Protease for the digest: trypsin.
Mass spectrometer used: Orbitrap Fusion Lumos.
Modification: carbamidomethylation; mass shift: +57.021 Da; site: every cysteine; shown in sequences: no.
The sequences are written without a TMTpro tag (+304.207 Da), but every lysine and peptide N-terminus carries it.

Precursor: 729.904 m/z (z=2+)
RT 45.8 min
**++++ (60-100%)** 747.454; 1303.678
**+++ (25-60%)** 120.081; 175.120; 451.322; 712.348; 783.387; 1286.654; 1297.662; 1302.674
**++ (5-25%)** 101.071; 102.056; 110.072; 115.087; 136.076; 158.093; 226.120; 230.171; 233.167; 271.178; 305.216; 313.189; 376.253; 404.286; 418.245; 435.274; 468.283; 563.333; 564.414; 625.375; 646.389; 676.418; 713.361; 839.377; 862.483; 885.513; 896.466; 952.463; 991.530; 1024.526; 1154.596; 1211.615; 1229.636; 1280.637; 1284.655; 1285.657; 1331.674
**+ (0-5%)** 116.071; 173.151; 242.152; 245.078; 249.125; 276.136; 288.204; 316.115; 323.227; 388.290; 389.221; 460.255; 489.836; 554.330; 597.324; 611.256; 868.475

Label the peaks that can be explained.
y6+	747.45
y1+	175.12
b4+	783.39
immonium F	120.08
b3+	712.35
y7+	862.48
intact tag	305.22
b5+	896.47
immonium Q	101.07
b6+	1024.53
immonium Y	136.08
y1-NH3+	158.09
y8+	991.53
y4+	563.33
y2-NH3+	271.18
y3-NH3+	418.25
immonium E	102.06
y5+	676.42
y3+	435.27
AIQ internal	313.19
b1+	468.28
IQ internal	242.15
y2+	288.20
QF internal	276.14
IQF internal	389.22
ED internal	245.08
b2+	597.32
a5+	868.48
AIQF internal	460.26
EDA internal	316.12

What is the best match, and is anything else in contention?
YEDAIQFIR
Chance of being right: 99%

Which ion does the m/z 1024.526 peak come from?
The annotation at m/z 1024.526 is b6+, which stands for the first 6 residues (YEDAIQ), charge 1+.

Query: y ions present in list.
y1, y2, y3, y4, y5, y6, y7 and y8.

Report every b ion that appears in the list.
b1, b2, b3, b4, b5 and b6.